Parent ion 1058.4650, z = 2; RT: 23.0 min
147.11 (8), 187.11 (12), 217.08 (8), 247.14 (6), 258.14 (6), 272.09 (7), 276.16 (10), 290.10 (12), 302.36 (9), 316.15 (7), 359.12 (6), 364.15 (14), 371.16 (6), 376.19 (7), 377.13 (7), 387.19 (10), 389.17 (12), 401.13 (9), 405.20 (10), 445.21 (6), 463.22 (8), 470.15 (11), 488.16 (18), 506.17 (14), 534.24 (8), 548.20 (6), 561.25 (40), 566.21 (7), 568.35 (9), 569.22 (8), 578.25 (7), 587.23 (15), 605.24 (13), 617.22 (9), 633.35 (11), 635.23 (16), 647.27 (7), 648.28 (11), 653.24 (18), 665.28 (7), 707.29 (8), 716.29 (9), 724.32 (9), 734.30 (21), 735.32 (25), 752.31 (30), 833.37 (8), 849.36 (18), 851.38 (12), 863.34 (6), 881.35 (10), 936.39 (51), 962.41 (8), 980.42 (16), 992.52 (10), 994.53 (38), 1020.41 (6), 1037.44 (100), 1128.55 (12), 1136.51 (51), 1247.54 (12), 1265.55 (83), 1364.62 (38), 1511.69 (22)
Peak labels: y1 +K 147.11 | y2 +E 276.16 | y3 +E 405.20 | y4 +E 534.24 | y5 +N 648.28 | y6 +S 735.32 | y7 +N 849.36 | y8 +S 936.39 | y9 +T 1037.44 | y10 +V 1136.51 | y11 +E 1265.55 | y12 +V 1364.62 | y13 +F 1511.69 | b2 +VS 187.11 | b4 +SD 389.17 | b6 +SE 605.24 | b7 +F 752.31 | b8 +V 851.38 | b9 +E 980.42 | y2-H2O 258.14 | y3-H2O 387.19 | y9-NH3 1020.41 | y11-H2O 1247.54 | b4-H2O 371.16 | b6-H2O 587.23 | b7-H2O 734.30 | b8-H2O 833.37 | b9-H2O 962.41 | a7 724.32 | int SE 217.08 | int FV 247.14 | int SSD-H2O 272.09 | int SSD 290.10 | int SEF 364.15 | int EFV 376.19 | int SSDS 377.13 | int SEFV 463.22
Candidates: {"VSSDSEFVEVTSNSNEEEK": "near certain, 99%"}
Modifications: none | Calculated mass: 2114.9128 Da | Matched intensity: 69% | Bonds covered: 15 of 18 | Protein match: Small ribosomal subunit protein uS2 (rpsB, Q5ZUS8) | Protein positions: 233-251 | Residues whose order the peaks leave open: V1-S2, S3-D4, S5-E6

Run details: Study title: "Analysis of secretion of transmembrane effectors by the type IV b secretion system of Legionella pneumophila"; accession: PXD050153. The sample was sourced from Legionella pneumophila. The digestion used trypsin. Acquisition details: instrument Q Exactive, fragmentation HCD.